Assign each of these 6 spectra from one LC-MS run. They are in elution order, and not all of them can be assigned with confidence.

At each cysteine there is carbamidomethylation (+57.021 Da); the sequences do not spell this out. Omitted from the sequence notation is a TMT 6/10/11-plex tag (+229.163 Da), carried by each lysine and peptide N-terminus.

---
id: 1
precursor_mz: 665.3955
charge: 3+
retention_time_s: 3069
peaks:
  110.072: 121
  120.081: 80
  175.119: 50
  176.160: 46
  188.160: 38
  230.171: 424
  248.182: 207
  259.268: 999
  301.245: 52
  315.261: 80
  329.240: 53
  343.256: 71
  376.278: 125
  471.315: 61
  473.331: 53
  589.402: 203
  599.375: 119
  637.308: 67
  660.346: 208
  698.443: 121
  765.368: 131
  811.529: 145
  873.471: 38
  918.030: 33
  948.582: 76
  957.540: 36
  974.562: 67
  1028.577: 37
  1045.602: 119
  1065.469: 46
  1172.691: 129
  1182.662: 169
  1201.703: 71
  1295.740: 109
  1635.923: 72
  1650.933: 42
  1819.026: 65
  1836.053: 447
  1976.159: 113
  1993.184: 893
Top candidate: IQQVIHAAAQN(deam)GRK with an M+1 precursor
Chance of being right: 85%
Alternatives: n/a
Molecular formula: C81[13C]8H151N25[15N]2O24
Calculated mass: 1992.1634 Da
Share of listed intensity explained: 50%
Order not shown by the fragments: A8-N11, G12-R13
Peak identities: y1+ at 376.28 | y3+ at 589.40 | y7+ at 974.56 | y8+ at 1045.60 | y9+ at 1182.66 | y10+ at 1295.74 | y13+ at 1650.93 | b1+ at 343.26 | b2+ at 471.32 | b3+ at 599.38 | b4+ at 698.44 | b5+ at 811.53 | b6+ at 948.58 | y7-NH3+ at 957.54 | y8-NH3+ at 1028.58 | a1+ at 315.26 | prec+ at 1993.18 | imm H at 110.07 | intact tag at 230.17

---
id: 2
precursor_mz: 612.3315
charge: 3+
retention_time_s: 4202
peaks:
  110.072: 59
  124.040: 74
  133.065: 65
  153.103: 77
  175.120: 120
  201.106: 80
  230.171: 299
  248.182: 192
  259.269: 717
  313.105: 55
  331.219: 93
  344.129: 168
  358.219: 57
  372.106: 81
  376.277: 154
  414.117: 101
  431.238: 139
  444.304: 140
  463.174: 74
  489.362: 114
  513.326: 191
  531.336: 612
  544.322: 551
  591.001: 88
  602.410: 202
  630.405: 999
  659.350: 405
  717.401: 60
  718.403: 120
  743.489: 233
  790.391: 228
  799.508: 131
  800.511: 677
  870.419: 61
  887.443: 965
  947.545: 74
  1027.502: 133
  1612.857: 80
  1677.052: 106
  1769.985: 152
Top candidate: TISVIGM(ox)PMDLGQAR with an M+1 precursor
Chance of being right: 99%
Alternatives: n/a
Molecular formula: C75[13C]4H137N20[15N]O24S2
Calculated mass: 1832.9691 Da
Share of listed intensity explained: 70%
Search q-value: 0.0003
Order not shown by the fragments: G12-A14
Peak identities: y1+ at 175.12 | y4+ at 431.24 | y5+ at 544.32 | y6+ at 659.35 | y7+ at 790.39 | y8+ at 887.44 | b1+ at 331.22 | b2+ at 444.30 | b3+ at 531.34 | b4+ at 630.41 | b5+ at 743.49 | b6+ at 800.51 | b7+ at 947.55 | y8-NH3+ at 870.42 | y10-CH4SO+ at 1027.50 | b3-H2O+ at 513.33 | a4+ at 602.41 | int PMD at 344.13 | intact tag at 230.17

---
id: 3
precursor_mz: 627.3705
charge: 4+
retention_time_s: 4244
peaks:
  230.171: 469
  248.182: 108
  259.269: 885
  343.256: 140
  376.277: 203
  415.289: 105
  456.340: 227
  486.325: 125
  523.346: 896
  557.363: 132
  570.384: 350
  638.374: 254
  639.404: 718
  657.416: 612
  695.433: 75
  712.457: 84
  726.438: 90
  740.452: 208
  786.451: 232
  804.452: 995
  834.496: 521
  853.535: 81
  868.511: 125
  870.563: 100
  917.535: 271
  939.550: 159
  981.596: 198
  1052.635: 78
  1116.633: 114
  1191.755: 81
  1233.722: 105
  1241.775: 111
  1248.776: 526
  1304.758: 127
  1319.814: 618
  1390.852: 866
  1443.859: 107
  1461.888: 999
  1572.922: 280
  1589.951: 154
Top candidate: IINSM(ox)LQAAAGKPVN(deam)FK
Chance of being right: 99%
Alternatives: n/a
Molecular formula: C105[13C]12H195N24[15N]3O30S
Calculated mass: 2505.4598 Da
Precursor mass error: -2.7 ppm
Share of listed intensity explained: 82%
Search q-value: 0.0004
Order not shown by the fragments: P13-V14
Peak identities: y1+ at 376.28 | y2+ at 523.35 | y3+ at 638.37 | y5+ at 834.50 | y6+ at 1191.76 | y7+ at 1248.78 | y8+ at 1319.81 | y9+ at 1390.85 | y10+ at 1461.89 | y11+ at 1589.95 | b1+ at 343.26 | b2+ at 456.34 | b3+ at 570.38 | b4+ at 657.42 | b5+ at 804.45 | b6+ at 917.54 | b8+ at 1116.63 | y11-NH3+ at 1572.92 | b4-H2O+ at 639.40 | b5-CH4SO+ at 740.45 | b6-CH4SO+ at 853.54 | b7-CH4SO+ at 981.60 | b8-CH4SO+ at 1052.64 | int GK at 415.29 | int AGK at 486.33 | int AAGK at 557.36 | intact tag at 230.17

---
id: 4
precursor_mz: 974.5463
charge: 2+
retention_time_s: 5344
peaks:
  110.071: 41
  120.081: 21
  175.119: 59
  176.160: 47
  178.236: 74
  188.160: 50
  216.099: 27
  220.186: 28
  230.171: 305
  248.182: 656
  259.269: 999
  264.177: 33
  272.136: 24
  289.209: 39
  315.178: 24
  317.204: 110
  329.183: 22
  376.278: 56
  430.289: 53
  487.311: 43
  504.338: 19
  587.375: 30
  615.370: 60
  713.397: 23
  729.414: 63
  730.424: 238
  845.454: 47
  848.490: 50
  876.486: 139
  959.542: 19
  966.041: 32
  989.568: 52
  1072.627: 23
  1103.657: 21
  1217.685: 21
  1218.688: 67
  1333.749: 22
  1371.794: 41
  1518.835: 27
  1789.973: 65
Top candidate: SLGQNFLIDTNILNR with an M+1 precursor
Chance of being right: 99%
Alternatives: n/a
Molecular formula: C83[13C]4H144N23[15N]O26
Calculated mass: 1946.0788 Da
Share of listed intensity explained: 39%
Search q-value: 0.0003
Order not shown by the fragments: T10-N14
Peak identities: y1+ at 175.12 | y6+ at 730.42 | y7+ at 845.45 | y10+ at 1218.69 | b1+ at 317.20 | b2+ at 430.29 | b3+ at 487.31 | b4+ at 615.37 | b5+ at 729.41 | b6+ at 876.49 | b7+ at 989.57 | b9+ at 1217.69 | y2-NH3+ at 272.14 | y6-NH3+ at 713.40 | a1+ at 289.21 | a4+ at 587.38 | a6+ at 848.49 | int TNI at 329.18 | imm F at 120.08 | intact tag at 230.17

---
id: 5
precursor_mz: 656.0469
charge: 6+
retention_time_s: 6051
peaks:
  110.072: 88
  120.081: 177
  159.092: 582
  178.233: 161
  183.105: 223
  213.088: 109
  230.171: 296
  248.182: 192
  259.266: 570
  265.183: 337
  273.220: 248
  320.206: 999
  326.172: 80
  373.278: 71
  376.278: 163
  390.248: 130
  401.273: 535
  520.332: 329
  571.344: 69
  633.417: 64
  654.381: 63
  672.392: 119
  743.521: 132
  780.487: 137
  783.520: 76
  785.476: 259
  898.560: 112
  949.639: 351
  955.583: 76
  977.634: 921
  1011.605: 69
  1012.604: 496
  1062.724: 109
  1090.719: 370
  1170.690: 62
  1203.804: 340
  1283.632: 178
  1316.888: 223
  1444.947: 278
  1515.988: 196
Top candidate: VKGPHILLQALPDIIEEHPDVMM(ox)VFIGSK with an M+1 precursor
Chance of being right: 50%
Alternatives: VKGPHILLQALPDIIEEHPDVM(ox)MVFIGSK with an M+1 precursor (35%)
Same sequence; the site is what is uncertain.
Peak identities under the best match: y1+ at 376.28 | y3+ at 520.33 | y4+ at 633.42 | y5+ at 780.49 | b3+ at 743.52 | b5+ at 977.63 | b6+ at 1090.72 | b7+ at 1203.80 | b8+ at 1316.89 | b9+ at 1444.95 | b10+ at 1515.99 | a5+ at 949.64 | a6+ at 1062.72 | int LPD at 326.17 | imm H at 110.07 | imm F at 120.08 | intact tag at 230.17

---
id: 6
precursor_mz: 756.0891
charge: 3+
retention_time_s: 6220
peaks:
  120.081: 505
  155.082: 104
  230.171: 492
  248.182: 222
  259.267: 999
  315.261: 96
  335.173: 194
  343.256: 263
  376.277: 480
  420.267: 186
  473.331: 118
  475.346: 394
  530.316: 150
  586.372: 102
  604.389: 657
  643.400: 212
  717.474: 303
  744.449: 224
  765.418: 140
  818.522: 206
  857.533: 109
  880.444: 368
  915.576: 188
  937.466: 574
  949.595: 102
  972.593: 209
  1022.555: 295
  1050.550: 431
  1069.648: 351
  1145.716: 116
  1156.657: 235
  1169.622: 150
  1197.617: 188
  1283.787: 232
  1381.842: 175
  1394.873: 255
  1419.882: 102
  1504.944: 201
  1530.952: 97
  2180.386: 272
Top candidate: LWGYNGEFPGPTIEVK with an M+1 precursor
Chance of being right: 70%
Alternatives: LWGYN(deam)GEFPGPTIEVK (20%)
The extra dalton could be deamidation or an isotope peak.
Peak identities under the best match: y1+ at 376.28 | y2+ at 475.35 | y3+ at 604.39 | y4+ at 717.47 | y5+ at 818.52 | y6+ at 915.58 | y7+ at 972.59 | y8+ at 1069.65 | b1+ at 343.26 | a1+ at 315.26 | imm F at 120.08 | intact tag at 230.17

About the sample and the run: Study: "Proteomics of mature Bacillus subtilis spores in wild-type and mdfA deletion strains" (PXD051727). Taxonomy: Bacillus subtilis PY79. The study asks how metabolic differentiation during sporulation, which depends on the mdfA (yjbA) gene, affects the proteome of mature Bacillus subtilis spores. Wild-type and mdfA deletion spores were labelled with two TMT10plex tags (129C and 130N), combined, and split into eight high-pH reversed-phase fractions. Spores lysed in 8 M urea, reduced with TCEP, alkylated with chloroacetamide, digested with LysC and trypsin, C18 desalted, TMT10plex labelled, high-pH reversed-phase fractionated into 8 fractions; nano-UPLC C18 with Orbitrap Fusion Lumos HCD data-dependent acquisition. The sample: strain: PY79; material: mature spores; extract: high pH reversed-phase peptide fraction; fraction: 7. Digest: trypsin.